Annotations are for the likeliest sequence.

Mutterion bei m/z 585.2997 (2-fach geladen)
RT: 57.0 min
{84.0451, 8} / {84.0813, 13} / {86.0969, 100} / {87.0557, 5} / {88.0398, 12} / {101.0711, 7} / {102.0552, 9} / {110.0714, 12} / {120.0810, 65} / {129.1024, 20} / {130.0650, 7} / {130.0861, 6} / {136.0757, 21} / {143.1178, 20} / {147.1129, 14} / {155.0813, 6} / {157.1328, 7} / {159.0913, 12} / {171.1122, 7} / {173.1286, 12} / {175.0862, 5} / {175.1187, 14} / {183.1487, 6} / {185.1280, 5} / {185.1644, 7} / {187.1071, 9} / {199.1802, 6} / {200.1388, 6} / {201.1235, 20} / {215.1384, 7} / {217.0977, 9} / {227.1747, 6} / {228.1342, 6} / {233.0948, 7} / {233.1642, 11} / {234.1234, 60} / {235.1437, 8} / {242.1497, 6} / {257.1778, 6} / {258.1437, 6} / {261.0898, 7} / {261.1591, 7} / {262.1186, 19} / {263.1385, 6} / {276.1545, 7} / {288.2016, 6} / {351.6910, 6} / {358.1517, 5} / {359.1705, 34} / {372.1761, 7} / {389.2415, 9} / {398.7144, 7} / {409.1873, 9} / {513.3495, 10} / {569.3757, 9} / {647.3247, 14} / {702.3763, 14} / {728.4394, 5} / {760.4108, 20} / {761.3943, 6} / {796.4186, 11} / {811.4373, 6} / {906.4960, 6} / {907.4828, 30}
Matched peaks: 147.1129 is y1 +K; 276.1545 is y2 +E; 389.2415 is y3 +I; 796.4186 is y6 +PFY; 398.7144 is y6²⁺; 261.0898 is b2 +EM; 129.1024 is y1-H2O; 130.0861 is y1-NH3; 258.1437 is y2-H2O; 102.0552 is a1; 233.0948 is a2; 84.0451 is imm(E-H2O); 84.0813 is imm(K-NH3); 86.0969 is imm(L/I); 120.0810 is imm(F); 136.0757 is imm(Y)
Ranked matches:
1) EMLPFYIEK 0.85
2) NFFIEELEK with an M+1 precursor 0.10
PTMs: none
Chemical formula: C56H84N10O15S
Calculated mass: 1168.5838 Da
Precursor error: +0.9 ppm
Bond coverage: 5 of 8
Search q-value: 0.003
Protein match: glutathione transferase (PSYICH_LOCUS2008, A0A9P0G7A7)
Position in protein: 128-136
Species: Psylliodes chrysocephalus
Precursor neutral mass: 1168.585 Da
Order not shown by the fragments: E1-M2, P4-Y6

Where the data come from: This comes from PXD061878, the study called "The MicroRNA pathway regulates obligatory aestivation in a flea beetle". Material from Psylliodes chrysocephalus was analysed. Sample conditions: material: whole body, adult females (pool of 4). The digestion used trypsin. The spectra come from Q Exactive, and fragmentation was by HCD.